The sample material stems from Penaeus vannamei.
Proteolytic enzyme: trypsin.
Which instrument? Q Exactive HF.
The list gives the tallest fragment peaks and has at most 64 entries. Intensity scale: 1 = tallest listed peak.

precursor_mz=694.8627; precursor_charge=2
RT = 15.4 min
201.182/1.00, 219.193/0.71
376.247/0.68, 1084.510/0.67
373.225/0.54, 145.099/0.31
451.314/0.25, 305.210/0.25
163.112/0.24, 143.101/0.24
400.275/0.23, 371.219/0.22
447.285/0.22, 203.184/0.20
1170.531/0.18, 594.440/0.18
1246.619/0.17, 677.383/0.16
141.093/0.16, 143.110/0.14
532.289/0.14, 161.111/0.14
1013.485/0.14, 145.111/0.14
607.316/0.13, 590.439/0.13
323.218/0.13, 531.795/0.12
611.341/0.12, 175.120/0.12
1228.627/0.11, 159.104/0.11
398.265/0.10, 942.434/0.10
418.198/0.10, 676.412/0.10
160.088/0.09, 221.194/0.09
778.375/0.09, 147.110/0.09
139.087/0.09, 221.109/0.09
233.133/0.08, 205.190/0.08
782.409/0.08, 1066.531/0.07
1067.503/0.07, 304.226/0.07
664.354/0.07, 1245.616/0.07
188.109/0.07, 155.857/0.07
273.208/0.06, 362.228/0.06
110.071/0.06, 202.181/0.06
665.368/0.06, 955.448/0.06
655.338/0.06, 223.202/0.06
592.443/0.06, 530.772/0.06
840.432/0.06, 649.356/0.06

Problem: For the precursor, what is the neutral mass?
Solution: 1387.711 Da; that is (m/z − 1.00728) times 2.

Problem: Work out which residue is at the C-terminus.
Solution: Residue: lysine (K).

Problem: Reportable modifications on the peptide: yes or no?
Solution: Yes, namely an iTRAQ 8-plex tag on the N-terminus, carbamidomethylation on C3, carbamidomethylation on C6 and an iTRAQ 8-plex tag on K7.

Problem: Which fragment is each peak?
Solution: 451.314 y1 +K[iTRAQ8plex]; 611.341 y2 +C[Carbamidomethyl]; 782.409 y4 +GN; 942.434 y5 +C[Carbamidomethyl]; 1013.485 y6 +A; 376.247 b1 +[iTRAQ8plex]-A; 447.285 b2 +A; 607.316 b3 +C[Carbamidomethyl]; 778.375 b5 +GN; 305.210 tag ion

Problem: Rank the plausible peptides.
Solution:
* [iTRAQ8plex]-AAC[Carbamidomethyl]GNC[Carbamidomethyl]K[iTRAQ8plex] | 95%

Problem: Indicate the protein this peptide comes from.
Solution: Large ribosomal subunit protein eL34 (C7M84_009233, A0A423T7F3), residues 41 to 47.

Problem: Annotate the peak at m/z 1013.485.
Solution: m/z 1013.485 is assigned as y6, that is, the last 6 residues (ACGNCK), charge 1+.

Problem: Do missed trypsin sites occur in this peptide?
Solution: Missed sites: 0.

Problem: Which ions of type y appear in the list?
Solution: y1, y2, y4, y5 and y6.